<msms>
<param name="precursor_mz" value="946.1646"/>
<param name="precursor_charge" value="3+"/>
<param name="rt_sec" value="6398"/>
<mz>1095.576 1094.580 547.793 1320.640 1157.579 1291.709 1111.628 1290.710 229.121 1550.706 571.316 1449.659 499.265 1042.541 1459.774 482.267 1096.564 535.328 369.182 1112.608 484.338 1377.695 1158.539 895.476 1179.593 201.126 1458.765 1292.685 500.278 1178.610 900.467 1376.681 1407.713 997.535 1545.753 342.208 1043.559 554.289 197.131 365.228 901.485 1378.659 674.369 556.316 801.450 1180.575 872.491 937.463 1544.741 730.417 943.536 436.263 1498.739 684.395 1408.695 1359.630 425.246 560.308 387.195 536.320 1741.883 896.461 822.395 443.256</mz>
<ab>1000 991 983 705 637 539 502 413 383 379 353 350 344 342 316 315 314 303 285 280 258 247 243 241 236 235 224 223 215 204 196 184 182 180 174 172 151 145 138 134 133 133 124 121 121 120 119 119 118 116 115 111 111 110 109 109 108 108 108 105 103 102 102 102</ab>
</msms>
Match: [Acetyl]-ATATIALQVNGQQGGGSEPAAAAAVVAAGDK
Posterior probability: 0.90
Lower-ranked matches: n/a
Modifications: acetylation on the N-terminus | Formula: C119H198N36O44 | Error: +12.6 ppm | From protein: Poly(U)-binding-splicing factor PUF60 (PUF60, Q9UHX1) | Protein's organism: Homo sapiens | Measured neutral mass: 2835.472 Da
Ions assigned:
ion	m/z
y13-NH3 isotope	1095.576
y13-NH3	1094.580
y13-NH3++	547.793
y13	1111.628
b6	571.316
y12-NH3++	499.265
b5-H2O	482.267
b4-H2O	369.182
b14-H2O	1377.695
b5	500.278
y12-NH3	997.535
y13++	556.316
y9	801.450
y10	872.491
y8	730.417
y11	943.536
y18	1498.739
b7	684.395
y6	560.308
b4	387.195

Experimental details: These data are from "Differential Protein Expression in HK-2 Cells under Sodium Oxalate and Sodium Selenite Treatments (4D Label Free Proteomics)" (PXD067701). Organism(s): Homo sapiens. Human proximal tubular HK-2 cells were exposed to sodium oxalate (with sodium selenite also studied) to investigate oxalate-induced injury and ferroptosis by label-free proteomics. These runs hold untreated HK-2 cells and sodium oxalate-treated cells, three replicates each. Sample details: strain: HK-2; material: cells; treatment: sodium oxalate. The protein sample was treated with trypsin for digestion. Spectra were recorded on Q Exactive using HCD fragmentation.